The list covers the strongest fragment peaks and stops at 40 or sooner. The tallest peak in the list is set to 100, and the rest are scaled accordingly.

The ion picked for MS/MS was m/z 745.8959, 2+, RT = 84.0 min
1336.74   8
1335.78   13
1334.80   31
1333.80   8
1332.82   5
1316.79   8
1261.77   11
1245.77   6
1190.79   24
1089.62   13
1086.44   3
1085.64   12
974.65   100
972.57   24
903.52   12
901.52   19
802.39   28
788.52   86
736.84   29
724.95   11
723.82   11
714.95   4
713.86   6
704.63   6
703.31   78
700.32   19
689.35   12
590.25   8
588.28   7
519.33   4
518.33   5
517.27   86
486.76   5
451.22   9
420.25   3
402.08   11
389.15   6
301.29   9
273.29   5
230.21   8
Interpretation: [+229.1629]-ATDADVVALC[+57.0215]AR
Assignment confidence: confident, 99%
Calculated mass: 1489.7762 Da | Share of listed intensity explained: 78% | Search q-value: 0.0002 | Organism: Paratrimastix pyriformis | Neutral mass: 1489.777 Da
What each peak is:
590.25,y5+
689.35,y6+ +V
788.52,y7+ +V
903.52,y8+ +D
974.65,y9+ +A
1089.62,y10+ +D
1190.79,y11+ +T
301.29,b1+ +[+229.1629]-A
402.08,b2+ +T
517.27,b3+ +D
588.28,b4+ +A
703.31,b5+ +D
802.39,b6+ +V
901.52,b7+ +V
972.57,b8+ +A
1085.64,b9+ +L
1245.77,b10+ +C[+57.0215]
1316.79,b11+ +A
389.15,y3-NH3+
273.29,a1+
736.84,p-H2O++
518.33,b3+ 13C
1086.44,b9+ 13C

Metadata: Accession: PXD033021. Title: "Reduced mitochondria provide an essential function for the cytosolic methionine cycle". Taxon: Paratrimastix pyriformis. Conditions of this sample: material: cells; tmt channels: differential centrifugation subcellular fractions (LOPIT). The enzyme used for digestion was trypsin. The mass spectrometer used was Orbitrap Fusion, with CID as the fragmentation method. Expect fragment mass errors of up to 0.5 m/z.